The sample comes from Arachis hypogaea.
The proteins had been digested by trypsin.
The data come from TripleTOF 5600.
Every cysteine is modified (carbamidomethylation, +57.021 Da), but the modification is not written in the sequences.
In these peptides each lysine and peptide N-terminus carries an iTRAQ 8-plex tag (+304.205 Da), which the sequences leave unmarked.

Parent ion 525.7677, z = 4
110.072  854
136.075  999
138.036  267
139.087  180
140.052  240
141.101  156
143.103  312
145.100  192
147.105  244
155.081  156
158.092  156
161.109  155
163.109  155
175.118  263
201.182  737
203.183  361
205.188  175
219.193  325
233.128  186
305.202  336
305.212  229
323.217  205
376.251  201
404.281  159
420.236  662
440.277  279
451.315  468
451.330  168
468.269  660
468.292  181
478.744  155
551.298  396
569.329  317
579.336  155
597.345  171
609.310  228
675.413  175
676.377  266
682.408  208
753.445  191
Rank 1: YTIAM(ox)MGYGPEDK, probability 45%; alternatively YTIAMM(ox)GYGPEDK, probability 40%
The site of the modification is ambiguous.
Source protein: lactoylglutathione lyase (Ahy_A03g014445, A0A445DY22); Residues: 272-284; Measured neutral mass: 2099.042 Da
Ion assignments, assuming the first: 136.075 (imm(Y)) | 305.212 (whole tag) | 440.277 (a1) | 451.315 (y1) | 468.269 (b1) | 569.329 (b2) | 682.408 (b3) | 753.445 (b4)